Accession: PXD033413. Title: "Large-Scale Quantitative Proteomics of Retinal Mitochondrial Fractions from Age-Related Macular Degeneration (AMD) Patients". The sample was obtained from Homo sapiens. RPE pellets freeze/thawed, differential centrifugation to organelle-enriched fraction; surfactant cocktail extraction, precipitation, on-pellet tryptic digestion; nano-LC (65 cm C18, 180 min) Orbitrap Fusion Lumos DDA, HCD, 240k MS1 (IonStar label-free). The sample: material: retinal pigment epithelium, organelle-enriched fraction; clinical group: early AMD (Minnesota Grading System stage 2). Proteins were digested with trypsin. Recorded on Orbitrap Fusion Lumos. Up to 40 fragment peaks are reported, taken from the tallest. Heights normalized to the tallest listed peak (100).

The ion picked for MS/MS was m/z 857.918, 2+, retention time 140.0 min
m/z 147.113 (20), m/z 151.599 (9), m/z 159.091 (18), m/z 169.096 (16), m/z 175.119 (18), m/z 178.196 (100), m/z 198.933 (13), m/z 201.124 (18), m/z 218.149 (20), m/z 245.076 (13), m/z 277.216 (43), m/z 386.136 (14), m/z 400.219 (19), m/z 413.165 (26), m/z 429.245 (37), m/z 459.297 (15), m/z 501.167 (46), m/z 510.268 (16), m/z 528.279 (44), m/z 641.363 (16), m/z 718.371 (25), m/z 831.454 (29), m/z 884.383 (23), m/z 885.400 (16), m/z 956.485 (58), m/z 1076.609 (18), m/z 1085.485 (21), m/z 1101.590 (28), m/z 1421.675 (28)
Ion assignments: 501.17 = b(4), 429.25 = y(4), 831.45 = y(8), 1101.59 = y(11), 718.37 = y(7), 884.38 = b(8), 147.11 = y(1), 218.15 = y(2), 201.12 = y(2)-NH3, 386.14 = b(3)
Call: C(+39.99)LEDLGNVLTSTPNAK
Assignment confidence: 70%
Other contenders: none